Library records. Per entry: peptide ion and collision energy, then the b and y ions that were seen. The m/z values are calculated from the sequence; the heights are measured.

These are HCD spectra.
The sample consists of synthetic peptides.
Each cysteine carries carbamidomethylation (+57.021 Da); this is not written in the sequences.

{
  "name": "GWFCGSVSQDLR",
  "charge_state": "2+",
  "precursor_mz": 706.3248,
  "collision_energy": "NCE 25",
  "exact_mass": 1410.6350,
  "mz": [175.119,244.108,288.203,391.176,403.230,511.240,531.289,551.207,584.774,608.229,618.321,677.814,695.261,717.389,794.329,804.421,861.442,1021.473,1168.542],
  "intensity": [8,87,25,28,8,19,9,4,55,6,52,4,5,23,4,20,100,78,40],
  "ion": ["y1","b2","y2","b3","y3","y9++","y4","b4","y10++","b5","y5","y11++","b6","y6","b7","y7","y8","y9","y10"]
}

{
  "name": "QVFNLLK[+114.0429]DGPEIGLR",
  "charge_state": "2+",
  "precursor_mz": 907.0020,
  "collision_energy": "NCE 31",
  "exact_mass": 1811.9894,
  "mz": [175.119,228.134,288.203,345.224,375.203,458.309,489.246,549.799,587.351,602.330,606.341,662.883,684.404,715.414,719.904,741.425,793.438,856.452,957.552,1072.579,1098.590,1129.600,1211.674,1324.758,1438.801,1585.870],
  "intensity": [12,26,4,36,24,17,10,3,3,11,7,7,20,6,4,100,13,83,4,3,74,1,52,15,15,14],
  "ion": ["y1","b2","y2","y3","b3","y4","b4","y9++","y5","b5","y10++","y11++","y6","b6","y12++","y7","y13++","y8","b7","b8","y9","b9","y10","y11","y12","y13"]
}

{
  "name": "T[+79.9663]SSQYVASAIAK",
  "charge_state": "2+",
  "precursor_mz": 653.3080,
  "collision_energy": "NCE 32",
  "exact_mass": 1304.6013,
  "mz": [147.113,218.150,269.053,331.234,402.271,411.740,475.769,489.303,560.340,659.409,822.472,950.531,1037.563,1124.595],
  "intensity": [24,52,3,17,14,3,7,33,92,100,88,65,6,3],
  "ion": ["y1","y2","b2","y3","y4","y8++","y9++","y5","y6","y7","y8","y9","y10","y11"]
}

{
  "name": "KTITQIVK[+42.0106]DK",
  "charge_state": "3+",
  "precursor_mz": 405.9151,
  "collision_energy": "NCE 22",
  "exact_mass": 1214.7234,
  "mz": [147.113,230.150,262.140,266.160,286.674,322.703,343.234,432.245,444.282,531.314,572.340,644.398,685.424,784.493],
  "intensity": [2,2,8,18,6,6,6,59,10,100,54,38,23,2],
  "ion": ["y1","b2","y2","y4++","b5++","y5++","b3","y3","b4","y4","b5","y5","b6","b7"]
}

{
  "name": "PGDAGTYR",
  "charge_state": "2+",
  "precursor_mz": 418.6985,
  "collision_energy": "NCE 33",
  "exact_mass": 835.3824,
  "mz": [155.081,175.119,270.108,338.182,341.146,439.230,496.251,567.289,682.315,739.337],
  "intensity": [13,19,23,4,2,3,21,74,29,100],
  "ion": ["b2","y1","b3","y2","b4","y3","y4","y5","y6","y7"]
}

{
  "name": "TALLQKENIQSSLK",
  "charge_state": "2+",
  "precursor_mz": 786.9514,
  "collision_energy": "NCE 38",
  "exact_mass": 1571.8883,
  "mz": [147.113,173.092,260.197,286.176,347.229,399.260,434.261,523.796,527.319,562.320,587.825,644.367,675.404,700.909,784.456,789.446,898.499,918.489,1011.583,1046.584,1174.643,1287.727,1400.811],
  "intensity": [26,100,15,96,15,14,27,5,3,23,2,4,10,3,5,21,8,34,7,37,15,10,3],
  "ion": ["y1","b2","y2","b3","y3","b4","y4","y9++","b5","y5","y10++","y11++","y6","y12++","b7","y7","b8","y8","b9","y9","y10","y11","y12"]
}

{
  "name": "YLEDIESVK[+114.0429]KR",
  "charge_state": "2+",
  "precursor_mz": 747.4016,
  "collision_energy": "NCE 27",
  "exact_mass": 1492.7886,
  "mz": [175.119,277.155,303.214,406.197,487.293,521.224,544.807,545.352,609.328,634.308,644.420,665.870,731.452,763.351,860.495,973.579,1088.606,1191.589,1217.648],
  "intensity": [14,51,11,11,20,48,28,24,96,11,11,55,59,7,100,47,58,10,87],
  "ion": ["y1","b2","y2","b3","y7++","b4","y8++","y3","y9++","b5","y4","y10++","y5","b6","y6","y7","y8","b9","y9"]
}

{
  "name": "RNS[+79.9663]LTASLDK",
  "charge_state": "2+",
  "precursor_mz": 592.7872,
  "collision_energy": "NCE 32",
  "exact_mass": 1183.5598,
  "mz": [147.113,262.140,271.151,326.644,362.163,375.224,405.679,438.150,462.256,533.293,634.341,652.281,723.319,747.425,810.351,914.423,923.435,1038.462],
  "intensity": [67,100,21,1,2,22,3,7,28,16,9,6,14,19,12,3,13,29],
  "ion": ["y1","y2","b2","b5++","b6++","y3","b7++","b3","y4","y5","y6","b5","b6","y7","b7","y8","b8","b9"]
}

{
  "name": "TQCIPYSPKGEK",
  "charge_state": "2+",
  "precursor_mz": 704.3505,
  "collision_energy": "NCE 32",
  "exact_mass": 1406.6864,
  "mz": [147.113,230.114,333.177,390.144,453.240,461.272,503.228,558.325,589.797,645.357,808.420,905.473,1018.557,1178.587],
  "intensity": [2,40,4,41,3,2,4,22,1,10,5,100,11,20],
  "ion": ["y1","b2","y3","b3","y8++","y4","b4","y5","y10++","y6","y7","y8","y9","y10"]
}

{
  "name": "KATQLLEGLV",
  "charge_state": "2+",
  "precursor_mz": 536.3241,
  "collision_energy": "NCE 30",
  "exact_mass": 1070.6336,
  "mz": [118.086,200.139,231.170,288.192,301.187,328.211,392.732,417.234,421.243,429.246,530.318,542.330,655.414,784.456,841.478,954.562],
  "intensity": [48,1,14,5,3,7,8,3,9,6,2,19,18,12,100,44],
  "ion": ["y1","b2","y2","y3","b3","b6++","b7++","y4","b8++","b4","y5","b5","b6","b7","b8","b9"]
}

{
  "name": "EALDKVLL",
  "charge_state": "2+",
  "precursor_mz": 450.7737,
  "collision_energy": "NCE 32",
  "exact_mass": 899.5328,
  "mz": [132.102,201.087,245.186,344.254,350.734,472.349,587.376,656.361,700.460,769.445],
  "intensity": [100,23,37,4,7,21,58,26,16,7],
  "ion": ["y1","b2","y2","y3","y6++","y4","y5","b6","y6","b7"]
}

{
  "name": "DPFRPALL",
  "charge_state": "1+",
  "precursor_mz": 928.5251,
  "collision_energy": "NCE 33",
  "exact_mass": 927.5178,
  "mz": [413.276,516.257,716.445,797.430,813.498],
  "intensity": [3,4,2,2,100],
  "ion": ["y4","b4","y6","b7","y7"]
}

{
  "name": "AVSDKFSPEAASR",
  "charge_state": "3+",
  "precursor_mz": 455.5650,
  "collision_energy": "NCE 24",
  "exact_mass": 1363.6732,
  "mz": [171.113,262.151,315.664,333.188,404.225,496.762,533.268,554.275,597.791,630.321,647.325,648.335,717.353,735.367,864.421],
  "intensity": [19,2,15,6,16,10,5,4,100,15,4,2,14,5,9],
  "ion": ["b2","y2","y6++","y3","y4","y9++","y5","y10++","y11++","y6","y12++","b6","y7","b7","y8"]
}

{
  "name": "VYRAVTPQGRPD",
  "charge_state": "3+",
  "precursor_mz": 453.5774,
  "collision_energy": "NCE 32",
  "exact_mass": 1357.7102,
  "mz": [134.045,210.124,231.098,245.642,263.139,335.169,345.700,385.693,387.199,394.227,419.240,444.220,490.277,548.797,572.279,589.346,630.328,669.331,690.393,770.379],
  "intensity": [1,1,12,3,2,53,4,2,2,2,11,59,22,8,50,44,18,100,38,5],
  "ion": ["y1","b3++","y2","b4++","b2","y6++","b6++","y7++","y3","b7++","b3","y4","b4","y10++","y5","b5","y11++","y6","b6","y7"]
}